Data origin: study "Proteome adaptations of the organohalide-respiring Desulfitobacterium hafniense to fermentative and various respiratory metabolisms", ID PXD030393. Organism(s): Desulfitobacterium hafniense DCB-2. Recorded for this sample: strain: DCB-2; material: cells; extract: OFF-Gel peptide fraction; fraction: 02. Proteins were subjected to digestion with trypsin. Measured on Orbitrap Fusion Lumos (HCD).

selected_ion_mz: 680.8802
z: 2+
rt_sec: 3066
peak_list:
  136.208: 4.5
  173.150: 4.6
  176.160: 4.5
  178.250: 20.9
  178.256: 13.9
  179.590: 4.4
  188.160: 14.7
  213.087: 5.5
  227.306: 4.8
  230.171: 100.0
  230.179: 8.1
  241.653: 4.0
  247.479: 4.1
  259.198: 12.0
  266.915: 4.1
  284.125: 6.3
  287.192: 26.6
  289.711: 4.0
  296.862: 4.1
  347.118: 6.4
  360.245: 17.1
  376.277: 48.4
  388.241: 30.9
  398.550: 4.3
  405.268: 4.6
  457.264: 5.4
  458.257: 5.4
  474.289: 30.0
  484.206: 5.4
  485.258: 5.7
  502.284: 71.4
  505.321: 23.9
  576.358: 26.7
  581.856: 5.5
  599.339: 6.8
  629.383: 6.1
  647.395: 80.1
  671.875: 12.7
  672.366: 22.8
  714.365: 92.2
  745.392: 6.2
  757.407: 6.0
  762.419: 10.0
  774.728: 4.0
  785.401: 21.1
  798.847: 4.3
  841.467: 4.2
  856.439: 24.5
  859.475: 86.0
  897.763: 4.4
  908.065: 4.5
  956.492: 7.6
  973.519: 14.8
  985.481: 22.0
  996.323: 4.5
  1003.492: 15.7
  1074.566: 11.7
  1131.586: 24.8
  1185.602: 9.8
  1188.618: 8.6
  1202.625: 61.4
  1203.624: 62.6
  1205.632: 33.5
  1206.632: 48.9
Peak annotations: 230.171 (whole tag), 714.365 (b5), 859.475 (y6), 647.395 (y4), 502.284 (b3), 376.277 (y1), 388.241 (b2), 474.289 (a3), 576.358 (y3), 287.192 (b1), 856.439 (b7), 505.321 (y2), 672.366 (precursor-17^2), 985.481 (b8), 785.401 (b6), 360.245 (a2), 973.519 (y7), 671.875 (precursor-18^2), 259.198 (a1), 1074.566 (y8), 762.419 (y5), 956.492 (y7-17), 599.339 (b4), 284.125 (int. PDA), 745.392 (y5-17), 629.383 (y4-18), 757.407 (a6), 485.258 (b3-17), 213.087 (int. PD), 484.206 (int. PDAAE), 841.467 (y6-18)
Possible peptides:
  (+229.16)-GTNPDAAEK(+229.16) [firm]
Calculated mass: 1359.7400 Da | Backbone bonds with an ion: 8 of 8 | Source protein: UDP-N-acetylmuramoylalanine--D-glutamate ligase (murD, B8FT58) | Residues: 331-339 | Taxon: Desulfitobacterium hafniense